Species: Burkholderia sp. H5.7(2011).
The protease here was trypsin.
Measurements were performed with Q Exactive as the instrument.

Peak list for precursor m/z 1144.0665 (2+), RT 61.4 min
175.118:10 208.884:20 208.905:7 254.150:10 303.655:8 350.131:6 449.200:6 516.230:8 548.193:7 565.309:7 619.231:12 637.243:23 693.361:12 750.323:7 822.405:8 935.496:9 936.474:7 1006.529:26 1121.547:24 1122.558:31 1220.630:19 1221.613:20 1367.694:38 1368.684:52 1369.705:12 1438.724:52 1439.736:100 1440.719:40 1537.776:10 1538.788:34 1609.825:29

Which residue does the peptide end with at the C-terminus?
R, arginine.

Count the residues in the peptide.
It contains 21 residues.

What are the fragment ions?
  175.118 y1 +R
  565.309 y5
  693.361 y6 +Q
  822.405 y7 +E
  935.496 y8 +L
  1006.529 y9 +A
  1121.547 y10 +D
  1220.630 y11 +V
  1367.694 y12 +F
  1438.724 y13 +A
  1537.776 y14 +V
  516.230 b5
  750.323 b7 +YA
  254.150 b3-18
  350.131 internal DYA
  449.200 internal DYAV
  1122.558 y10 isotope

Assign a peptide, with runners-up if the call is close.
ISAEDYAVAFVDALEQGSFVR
Estimated confidence: secure
Lower-ranked matches: none

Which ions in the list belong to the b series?
b5 and b7.

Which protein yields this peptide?
3-beta hydroxysteroid dehydrogenase (WS90_18970, A0A103UB55, Burkholderia cepacia), residues 186 to 206 (shared; other genes: 1).